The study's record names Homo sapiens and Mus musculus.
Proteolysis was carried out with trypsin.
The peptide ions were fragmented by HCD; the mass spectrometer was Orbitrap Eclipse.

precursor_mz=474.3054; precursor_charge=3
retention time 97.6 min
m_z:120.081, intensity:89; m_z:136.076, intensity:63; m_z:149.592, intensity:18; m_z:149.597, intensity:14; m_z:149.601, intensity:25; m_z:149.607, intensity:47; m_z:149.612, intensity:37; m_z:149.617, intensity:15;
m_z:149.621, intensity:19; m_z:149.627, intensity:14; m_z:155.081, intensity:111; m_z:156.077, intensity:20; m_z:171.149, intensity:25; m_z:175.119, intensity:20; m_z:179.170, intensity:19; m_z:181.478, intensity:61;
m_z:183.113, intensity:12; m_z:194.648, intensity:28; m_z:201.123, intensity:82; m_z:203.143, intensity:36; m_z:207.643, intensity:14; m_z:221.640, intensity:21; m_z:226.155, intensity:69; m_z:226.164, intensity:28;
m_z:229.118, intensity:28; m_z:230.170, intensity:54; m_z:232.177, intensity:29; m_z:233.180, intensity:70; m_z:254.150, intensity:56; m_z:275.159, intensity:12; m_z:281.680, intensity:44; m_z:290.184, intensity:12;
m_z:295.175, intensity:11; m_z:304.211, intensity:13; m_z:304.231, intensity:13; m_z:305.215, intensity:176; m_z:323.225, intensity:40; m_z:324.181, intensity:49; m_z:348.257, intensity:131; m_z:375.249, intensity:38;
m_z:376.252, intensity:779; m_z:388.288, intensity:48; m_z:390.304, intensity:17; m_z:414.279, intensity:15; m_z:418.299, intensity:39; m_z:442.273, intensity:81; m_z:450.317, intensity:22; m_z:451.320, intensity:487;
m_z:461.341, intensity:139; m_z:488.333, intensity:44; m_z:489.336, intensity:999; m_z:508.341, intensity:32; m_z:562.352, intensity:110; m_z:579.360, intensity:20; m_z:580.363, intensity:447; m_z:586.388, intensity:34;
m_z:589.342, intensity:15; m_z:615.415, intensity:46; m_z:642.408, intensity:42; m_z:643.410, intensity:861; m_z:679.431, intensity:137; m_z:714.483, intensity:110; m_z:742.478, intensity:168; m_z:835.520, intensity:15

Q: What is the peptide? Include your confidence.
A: (tmtpro)-AIPGVVEK(tmtpro) - very strong

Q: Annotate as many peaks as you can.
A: 451.320 y1 +K(tmtpro) | 226.164 y1++ | 580.363 y2 +E | 679.431 y3 +V | 835.520 y5 +GV | 376.252 b1 +(tmtpro)-A | 489.336 b2 +I | 586.388 b3 +P | 643.410 b4 +G | 742.478 b5 +V | 562.352 y2-H2O | 281.680 y2-H2O++ | 348.257 a1 | 461.341 a2 | 615.415 a4 | 714.483 a5 | 155.081 PG internal | 201.123 VE-CO internal | 229.118 VE internal | 254.150 PGV internal | 305.215 whole tag

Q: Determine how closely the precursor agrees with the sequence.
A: A theoretical m/z of 474.3055 puts the error at -0.2 ppm.

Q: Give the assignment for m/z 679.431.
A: The signal at m/z 679.431 corresponds to y3, namely the last 3 residues (VEK), charge 1+.